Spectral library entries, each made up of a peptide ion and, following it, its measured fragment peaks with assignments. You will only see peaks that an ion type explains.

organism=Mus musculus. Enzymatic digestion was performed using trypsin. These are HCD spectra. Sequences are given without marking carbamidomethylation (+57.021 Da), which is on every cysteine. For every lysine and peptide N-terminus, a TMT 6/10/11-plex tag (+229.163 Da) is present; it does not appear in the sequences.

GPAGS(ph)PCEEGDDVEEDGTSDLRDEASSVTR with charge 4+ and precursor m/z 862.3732
102.0557|54 immonium E
112.0876|10 immonium R-NH3
133.0435|12 immonium C(cam)
158.0930|13 y1-NH3
175.1195|64 y1
230.1709|66 tag ion
259.1407|18 y2-NH3
276.1677|14 y2
287.1924|28 b1
288.0835|29 internal-GDD
427.2875|31 a3
455.2830|99 b3
512.3049|30 b4
549.3008|14 y5
567.3012|81 y10++
581.3261|97 b5-H3PO4
620.3341|17 y6
678.3791|26 b6-H3PO4
747.3610|62 y14++
747.8663|100 y14++ isotope
749.3806|21 y7
804.8792|22 y15++
838.4124|19 b7-H3PO4
864.4045|17 y8
869.3954|16 y16++
869.9012|28 y16++ isotope
925.4116|11 y17-NH3++
933.9209|38 y17++
967.4496|13 b8-H3PO4
983.4519|15 y18++
983.9557|28 y18++ isotope
1003.4778|10 y9-NH3
1040.9724|10 y19++
1041.4709|23 y19++ isotope
1126.9900|11 y21++
Confidence in the match: 0.99